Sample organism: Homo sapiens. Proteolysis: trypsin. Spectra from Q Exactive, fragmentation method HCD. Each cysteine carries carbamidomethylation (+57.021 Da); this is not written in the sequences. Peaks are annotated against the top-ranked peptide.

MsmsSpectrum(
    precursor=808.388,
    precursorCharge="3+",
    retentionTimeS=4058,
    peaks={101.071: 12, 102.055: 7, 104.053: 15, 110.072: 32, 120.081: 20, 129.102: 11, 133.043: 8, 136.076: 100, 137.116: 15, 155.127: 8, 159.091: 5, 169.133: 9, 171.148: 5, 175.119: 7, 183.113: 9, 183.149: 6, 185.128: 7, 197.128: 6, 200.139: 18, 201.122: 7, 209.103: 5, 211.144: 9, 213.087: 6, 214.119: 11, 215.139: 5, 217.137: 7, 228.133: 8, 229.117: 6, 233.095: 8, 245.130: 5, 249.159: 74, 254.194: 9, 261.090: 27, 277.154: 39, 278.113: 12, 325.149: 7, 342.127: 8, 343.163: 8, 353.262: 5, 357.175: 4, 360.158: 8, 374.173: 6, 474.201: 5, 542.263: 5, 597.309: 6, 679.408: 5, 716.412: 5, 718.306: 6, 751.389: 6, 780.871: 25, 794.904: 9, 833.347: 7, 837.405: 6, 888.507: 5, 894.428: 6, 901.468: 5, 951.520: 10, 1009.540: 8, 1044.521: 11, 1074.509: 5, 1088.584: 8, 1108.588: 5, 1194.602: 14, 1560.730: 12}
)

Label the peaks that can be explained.
102.055 E immonium; 104.053 M immonium; 110.072 H immonium; 133.043 C(cam) immonium; 136.076 Y immonium; 137.116 y1-H2O; 155.127 y1; 183.113 SL-H2O internal; 183.149 LP-CO internal; 197.128 LT-H2O internal; 200.139 NL-CO internal; 201.122 SL internal; 211.144 LP internal; 213.087 PD internal; 214.119 VN internal; 215.139 LT internal; 217.137 LM-CO internal; 228.133 NL internal; 229.117 EV internal; 233.095 ME-CO internal; 245.130 LM internal; 249.159 a2; 254.194 y2; 261.090 ME internal; 277.154 b2; 342.127 PDE internal; 353.262 y3; 360.158 MEV internal; 374.173 LME internal; 474.201 MEVN internal; 751.389 y6; 780.871 y13(2+); 837.405 y14(2+); 894.428 y15(2+); 951.520 y8; 1088.584 y9; 1560.730 y13

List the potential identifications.
YLMEVNLPDEMHSLTCHVVK[Label:13C(6)15N(2)]
Estimated probability: 90%
Other possibilities: -